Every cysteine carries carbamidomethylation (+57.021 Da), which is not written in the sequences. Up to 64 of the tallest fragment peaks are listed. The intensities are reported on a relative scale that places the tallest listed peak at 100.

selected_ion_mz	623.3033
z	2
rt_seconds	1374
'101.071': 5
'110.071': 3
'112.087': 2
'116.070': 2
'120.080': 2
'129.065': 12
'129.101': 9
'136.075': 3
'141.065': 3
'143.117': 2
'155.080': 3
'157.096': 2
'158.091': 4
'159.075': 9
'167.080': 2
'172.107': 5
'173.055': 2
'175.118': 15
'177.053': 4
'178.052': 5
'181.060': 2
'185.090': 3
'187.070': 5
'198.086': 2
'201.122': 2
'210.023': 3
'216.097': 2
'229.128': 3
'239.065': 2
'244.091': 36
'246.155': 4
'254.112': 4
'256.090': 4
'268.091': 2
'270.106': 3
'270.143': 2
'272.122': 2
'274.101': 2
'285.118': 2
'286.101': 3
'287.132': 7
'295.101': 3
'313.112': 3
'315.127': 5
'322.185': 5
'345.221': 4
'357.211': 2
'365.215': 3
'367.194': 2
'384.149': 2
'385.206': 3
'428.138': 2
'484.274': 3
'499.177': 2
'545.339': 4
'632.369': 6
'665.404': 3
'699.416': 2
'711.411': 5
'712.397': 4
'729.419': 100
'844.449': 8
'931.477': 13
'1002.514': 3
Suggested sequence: AGDASDPSSLVAR (high, 99%)
Modifications: none; Calculated monoisotopic mass: 1244.5997 Da; Share of listed intensity explained: 79%; Bond coverage: 10 of 12; From protein: DNA topoisomerase 1 (topA, Q9X909); Precursor neutral mass: 1244.592 Da; Order not shown by the fragments: A1-G2, S9-L10
Fragment matches:
101.071 a2
112.087 imm(R-NH3)
129.065 b2
141.065 int(AS-H2O)
157.096 int(PS-CO)
158.091 y1-NH3
159.075 int(AS)
167.080 int(PS-H2O)
173.055 int(GD)
175.118 y1
185.090 int(PS)
187.070 int(DA)
201.122 int(SL)
216.097 a3
229.128 y2-NH3
244.091 b3
246.155 y2
254.112 int(PSS-H2O)
256.090 int(DAS-H2O)
272.122 int(PSS)
274.101 int(DAS)
287.132 a4
315.127 b4
345.221 y3
365.215 y7++
384.149 b5-H2O
385.206 int(PSSL)
484.274 int(PSSLV)
499.177 b6-H2O
545.339 y5
632.369 y6
711.411 y7-H2O
712.397 y7-NH3
729.419 y7
844.449 y8
931.477 y9
1002.514 y10

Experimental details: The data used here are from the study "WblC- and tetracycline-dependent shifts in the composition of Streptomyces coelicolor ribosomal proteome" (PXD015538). The origin of the sample is Streptomyces coelicolor A3(2). YEME cultures treated with 0.25 µg/ml tetracycline for 2 h; 70S ribosomes purified by sucrose gradient, urea denatured, reduced, alkylated, trypsin digested, C18 cleaned; nanoLC C18 100 min gradient, Q Exactive HCD, label-free quantification in MaxQuant. Sample conditions: strain: A3(2); material: 70S ribosome fraction; genotype: wild type; treatment: untreated. Digestion protease: trypsin. For these measurements the instrument was Q Exactive and fragmentation was done by HCD.